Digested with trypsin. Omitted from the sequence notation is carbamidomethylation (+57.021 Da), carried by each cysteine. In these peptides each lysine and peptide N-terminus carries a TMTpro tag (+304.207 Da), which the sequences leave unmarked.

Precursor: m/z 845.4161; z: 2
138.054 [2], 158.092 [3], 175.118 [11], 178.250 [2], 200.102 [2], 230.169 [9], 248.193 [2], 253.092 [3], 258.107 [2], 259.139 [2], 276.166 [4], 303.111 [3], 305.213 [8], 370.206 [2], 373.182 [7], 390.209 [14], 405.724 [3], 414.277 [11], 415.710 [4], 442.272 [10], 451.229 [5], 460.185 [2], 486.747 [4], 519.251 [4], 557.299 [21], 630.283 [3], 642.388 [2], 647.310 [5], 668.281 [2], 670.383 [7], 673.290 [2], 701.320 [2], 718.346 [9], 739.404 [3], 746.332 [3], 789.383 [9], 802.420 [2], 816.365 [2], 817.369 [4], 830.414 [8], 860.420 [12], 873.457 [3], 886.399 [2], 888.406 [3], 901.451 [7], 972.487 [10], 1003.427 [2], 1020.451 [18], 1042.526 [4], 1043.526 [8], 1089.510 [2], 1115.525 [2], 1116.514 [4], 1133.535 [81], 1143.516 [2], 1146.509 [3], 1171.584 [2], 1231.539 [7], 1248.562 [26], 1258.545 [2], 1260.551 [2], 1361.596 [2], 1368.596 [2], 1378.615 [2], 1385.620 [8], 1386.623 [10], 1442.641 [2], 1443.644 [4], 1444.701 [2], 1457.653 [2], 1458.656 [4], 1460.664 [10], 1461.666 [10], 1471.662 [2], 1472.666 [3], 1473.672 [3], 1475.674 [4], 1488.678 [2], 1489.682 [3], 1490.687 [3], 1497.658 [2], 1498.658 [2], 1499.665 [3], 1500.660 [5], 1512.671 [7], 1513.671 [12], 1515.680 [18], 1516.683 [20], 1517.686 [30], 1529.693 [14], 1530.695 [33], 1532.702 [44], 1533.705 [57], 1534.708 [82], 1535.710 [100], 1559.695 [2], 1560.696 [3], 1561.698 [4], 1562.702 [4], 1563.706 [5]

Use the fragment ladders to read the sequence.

From precursor m/z 845.4161 and charge 2+, the neutral mass comes to 1688.818 Da.

In the y series, reading runs from the C-terminus and begins at water plus a proton (19.018):
y1 175.118: +156.100 = R
y2 276.166: +101.048 = T
y3 390.209: +114.043 = N
y4 519.251: +129.042 = E
y5 647.310: +128.059 = Q
y6 718.346: +71.036 = A
y7 789.383: +71.037 = A
y8 860.420: +71.037 = A
y9 1020.451: +160.031 = C(+57.02)
y10 1133.535: +113.084 = L/I
y11 1248.562: +115.027 = D
Taking the last y ion from MH+ leaves 441.26 = H with the terminal +304.21

b ladder (N-terminus first), start = proton (1.007):
b1 442.272: +441.265 = H with the terminal +304.21
b2 557.299: +115.027 = D
b3 670.383: +113.084 = L/I
b4 830.414: +160.031 = C(+57.02)
b5 901.451: +71.037 = A
b6 972.487: +71.036 = A
b7 1043.526: +71.039 = A
b8 1171.584: +128.058 = Q

Match: HDLCAAAQENTR, calculated mass 1688.823 Da. Note that the steps do not separate L from I.

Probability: 0.99
Annotation: 1133.54 (y10), 1248.56 (y11), 557.30 (b2), 1020.45 (y9), 390.21 (y3), 860.42 (y8), 414.28 (a1), 175.12 (y1), 442.27 (b1), 972.49 (b6), 718.35 (y6), 789.38 (y7), 1043.53 (b7), 305.21 (tag ion), 830.41 (b4), 901.45 (b5), 1231.54 (y11-17), 670.38 (b3), 373.18 (y3-17), 647.31 (y5), 519.25 (y4), 1116.51 (y10-17), 276.17 (y2), 486.75 (b6^2+), 158.09 (y1-17), 873.46 (a5), 303.11 (int. CAA), 630.28 (y5-17), 259.14 (y2-17), 802.42 (a4), 1171.58 (b8), 1115.53 (y10-18), 701.32 (y6-17), 642.39 (a3), 1003.43 (y9-17), 460.19 (int. DLCA)